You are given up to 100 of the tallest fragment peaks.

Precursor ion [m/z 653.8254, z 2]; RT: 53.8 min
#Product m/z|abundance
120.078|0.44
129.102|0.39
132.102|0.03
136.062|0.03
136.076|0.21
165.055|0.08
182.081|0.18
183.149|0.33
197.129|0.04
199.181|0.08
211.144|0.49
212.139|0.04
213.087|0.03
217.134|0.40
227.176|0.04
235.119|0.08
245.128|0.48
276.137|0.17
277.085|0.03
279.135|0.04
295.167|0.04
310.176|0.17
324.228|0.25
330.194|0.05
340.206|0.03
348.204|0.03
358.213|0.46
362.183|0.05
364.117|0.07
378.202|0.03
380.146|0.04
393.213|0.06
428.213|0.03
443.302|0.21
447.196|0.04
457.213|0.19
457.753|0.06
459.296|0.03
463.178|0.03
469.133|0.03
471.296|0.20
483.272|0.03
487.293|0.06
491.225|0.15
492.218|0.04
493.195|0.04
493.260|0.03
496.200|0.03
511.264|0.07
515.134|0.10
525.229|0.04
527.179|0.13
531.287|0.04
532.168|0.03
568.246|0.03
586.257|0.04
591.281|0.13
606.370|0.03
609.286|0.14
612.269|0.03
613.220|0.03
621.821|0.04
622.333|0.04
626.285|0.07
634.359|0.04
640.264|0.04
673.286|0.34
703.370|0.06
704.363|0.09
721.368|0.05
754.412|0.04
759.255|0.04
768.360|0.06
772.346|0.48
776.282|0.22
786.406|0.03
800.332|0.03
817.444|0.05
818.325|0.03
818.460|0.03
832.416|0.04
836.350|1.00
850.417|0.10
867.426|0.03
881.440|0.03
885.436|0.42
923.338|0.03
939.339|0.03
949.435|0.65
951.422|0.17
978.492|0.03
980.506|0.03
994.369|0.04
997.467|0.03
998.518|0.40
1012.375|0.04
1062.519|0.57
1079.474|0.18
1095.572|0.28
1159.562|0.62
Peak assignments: 836.350 -> y6, 949.435 -> y7, 1159.562 -> y9, 1062.519 -> y8, 211.144 -> PL internal, 772.346 -> y6-CH4SO, 245.128 -> b2, 358.213 -> b3, 885.436 -> y7-CH4SO, 998.518 -> y8-CH4SO, 217.134 -> a2, 673.286 -> y5, 183.149 -> PL-CO internal, 1095.572 -> y9-CH4SO, 324.228 -> PLI internal, 443.302 -> a4, 136.076 -> imm Y, 471.296 -> b4, 457.213 -> y3, 182.081 -> y1, 310.176 -> y2, 276.137 -> M[Oxidation]K internal, 609.286 -> y5-CH4SO, 527.179 -> YSEM[Oxidation] internal, 199.181 -> LI-CO internal, 364.117 -> SEM[Oxidation] internal, 487.293 -> PLIY internal, 393.213 -> y3-CH4SO, 703.370 -> PLIYSE internal, 380.146 -> YSE internal, 227.176 -> LI internal, 634.359 -> b5, 586.257 -> y4, 621.821 -> parent-CH4SO++, 832.416 -> b7-H2O, 568.246 -> y4-H2O, 277.085 -> EM[Oxidation] internal, 997.467 -> b8, 340.206 -> b3-H2O
Ranked matches:
- FPLIYSEM[Oxidation]KY, probability 0.99
PTMs: oxidation on M8
Theoretical neutral mass: 1305.6315 Da
Share of listed intensity explained: 71%
Cleavages seen: 9 of 9
Species: Homo sapiens
Precursor neutral mass: 1305.636 Da
Order taken from the database: none

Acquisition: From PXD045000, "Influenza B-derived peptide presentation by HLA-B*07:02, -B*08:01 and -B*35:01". The origin of the sample is Homo sapiens. Experimental condition: strain: C1R.B*35:01; material: B-lymphoblastoid cells; genotype: transfected with HLA-B*35:01; treatment: uninfected; extract: HLA class I peptides immunopurified with W6/32 antibody; fraction: pool 3. Enzyme field: none; sample not digested. Acquisition instrument: Q Exactive.